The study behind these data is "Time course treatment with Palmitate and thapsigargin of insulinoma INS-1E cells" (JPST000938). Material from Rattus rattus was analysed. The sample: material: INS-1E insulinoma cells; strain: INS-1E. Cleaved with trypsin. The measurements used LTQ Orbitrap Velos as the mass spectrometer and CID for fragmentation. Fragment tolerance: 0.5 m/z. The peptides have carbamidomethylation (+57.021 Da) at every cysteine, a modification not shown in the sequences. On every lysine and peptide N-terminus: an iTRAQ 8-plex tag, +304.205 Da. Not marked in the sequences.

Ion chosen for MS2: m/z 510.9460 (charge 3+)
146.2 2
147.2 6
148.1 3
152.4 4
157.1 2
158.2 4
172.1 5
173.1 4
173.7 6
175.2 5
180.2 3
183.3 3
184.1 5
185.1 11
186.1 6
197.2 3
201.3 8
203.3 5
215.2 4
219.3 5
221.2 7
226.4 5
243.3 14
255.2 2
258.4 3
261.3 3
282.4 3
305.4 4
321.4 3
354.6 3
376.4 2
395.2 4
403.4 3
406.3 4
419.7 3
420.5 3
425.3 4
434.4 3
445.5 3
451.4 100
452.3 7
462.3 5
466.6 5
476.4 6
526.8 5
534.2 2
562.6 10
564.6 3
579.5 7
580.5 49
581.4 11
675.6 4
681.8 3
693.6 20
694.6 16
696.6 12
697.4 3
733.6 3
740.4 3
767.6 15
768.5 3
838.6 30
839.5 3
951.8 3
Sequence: M[+15.9949]QLEEEK
Conf.: 60%
Competing matches: EDM[+15.9949]AALEK (confidence 15%)
Different peptides fit this precursor.
Precursor neutral mass: 1529.816 Da
Peak identities for the first candidate:
y1-NH3: 434.4
y1: 451.4
y2-H2O or b2-H2O: 562.6
y2: 580.5
y2 13C: 581.4
b3: 693.6
y4: 838.6
y4 13C: 839.5